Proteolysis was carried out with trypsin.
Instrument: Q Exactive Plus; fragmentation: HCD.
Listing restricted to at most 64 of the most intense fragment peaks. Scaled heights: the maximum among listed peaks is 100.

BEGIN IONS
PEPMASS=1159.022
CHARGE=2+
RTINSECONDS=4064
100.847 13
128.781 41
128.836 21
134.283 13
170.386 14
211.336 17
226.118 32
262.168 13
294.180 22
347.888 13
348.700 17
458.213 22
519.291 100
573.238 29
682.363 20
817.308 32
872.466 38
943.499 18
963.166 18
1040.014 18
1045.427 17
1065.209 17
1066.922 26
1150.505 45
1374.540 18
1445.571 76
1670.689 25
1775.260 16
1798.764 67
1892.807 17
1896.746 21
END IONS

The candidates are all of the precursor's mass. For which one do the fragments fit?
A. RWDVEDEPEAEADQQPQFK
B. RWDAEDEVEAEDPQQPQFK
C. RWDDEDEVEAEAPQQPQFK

Candidate C. The counts of b and y ions that match are 5 for A, 7 for B and 12 for C.

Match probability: 0.99
Peak labels:
m/z 226.12: internal-PQ
m/z 294.18: y2
m/z 458.21: b3
m/z 519.29: y4
m/z 573.24: b4
m/z 817.31: b6
m/z 872.47: y7
m/z 943.50: y8
m/z 1045.43: b8
m/z 1150.51: parent-NH3^2
m/z 1374.54: b11
m/z 1445.57: b12
m/z 1670.69: b14
m/z 1798.76: b15